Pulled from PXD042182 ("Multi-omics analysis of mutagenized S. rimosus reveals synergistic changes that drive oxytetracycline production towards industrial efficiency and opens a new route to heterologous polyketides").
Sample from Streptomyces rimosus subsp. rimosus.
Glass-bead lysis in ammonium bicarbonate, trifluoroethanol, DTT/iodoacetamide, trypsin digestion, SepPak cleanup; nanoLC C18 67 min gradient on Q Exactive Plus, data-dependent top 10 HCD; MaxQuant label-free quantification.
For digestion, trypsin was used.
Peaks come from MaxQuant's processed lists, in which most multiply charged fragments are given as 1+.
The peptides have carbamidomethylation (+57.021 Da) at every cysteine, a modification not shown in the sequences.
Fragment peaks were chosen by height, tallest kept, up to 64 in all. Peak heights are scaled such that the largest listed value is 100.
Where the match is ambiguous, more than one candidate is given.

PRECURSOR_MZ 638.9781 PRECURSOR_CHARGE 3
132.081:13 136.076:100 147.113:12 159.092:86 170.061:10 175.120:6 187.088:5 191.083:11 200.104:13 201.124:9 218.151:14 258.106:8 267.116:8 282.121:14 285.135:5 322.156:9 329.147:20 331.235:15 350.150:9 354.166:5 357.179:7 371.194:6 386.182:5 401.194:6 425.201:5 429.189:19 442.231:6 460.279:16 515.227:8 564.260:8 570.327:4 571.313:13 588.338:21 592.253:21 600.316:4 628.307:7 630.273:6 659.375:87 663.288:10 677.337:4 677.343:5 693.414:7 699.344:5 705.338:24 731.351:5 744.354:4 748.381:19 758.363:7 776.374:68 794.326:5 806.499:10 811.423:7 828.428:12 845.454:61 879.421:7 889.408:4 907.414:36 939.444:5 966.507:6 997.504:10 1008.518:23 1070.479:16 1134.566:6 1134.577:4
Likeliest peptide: GSHFYLAMYWAQELAK
Match probability: 99%
PTMs: none
Calculated mass: 1913.9134 Da
Mass error: -0.5 ppm
Protein: Isocitrate dehydrogenase [NADP] (icd2, A0ABY3ZAJ5)
Position in protein: 656-671
Species: Streptomyces rimosus
Neutral mass: 1913.912 Da
Order taken from the database: G1-H3
Fragment ions:
132.081:13(none) 136.076:100(imm(Y)) 147.113:12(y1+) 159.092:86(imm(W)) 170.061:10(none) 175.120:6(none) 187.088:5(none) 191.083:11(none) 200.104:13(AQ internal) 201.124:9(y2-NH3+) 218.151:14(y2+) 258.106:8(none) 267.116:8(none) 282.121:14(b3+) 285.135:5(HF internal) 322.156:9(YW-CO internal) 329.147:20(AQE internal) 331.235:15(y3+) 350.150:9(YW internal) 354.166:5(none) 357.179:7(none) 371.194:6(QEL internal) 386.182:5(WAQ internal) 401.194:6(a4+) 425.201:5(none) 429.189:19(b4+) 442.231:6(AQEL internal) 460.279:16(y4+) 515.227:8(WAQE internal) 564.260:8(a5+) 570.327:4(y5-H2O+) 571.313:13(y5-NH3+) 588.338:21(y5+) 592.253:21(b5+) 600.316:4(none) 628.307:7(none) 630.273:6(none) 659.375:87(y6+) 663.288:10(none) 677.337:4(none) 677.343:5(a6+) 693.414:7(none) 699.344:5(none) 705.338:24(b6+) 731.351:5(none) 744.354:4(none) 748.381:19(a7+) 758.363:7(b7-H2O+) 776.374:68(b7+) 794.326:5(none) 806.499:10(none) 811.423:7(none) 828.428:12(y7-NH3+) 845.454:61(y7+) 879.421:7(a8+) 889.408:4(b8-H2O+) 907.414:36(b8+) 939.444:5(none) 966.507:6(none) 997.504:10(none) 1008.518:23(y8+) 1070.479:16(b9+) 1134.566:6(none) 1134.577:4(none)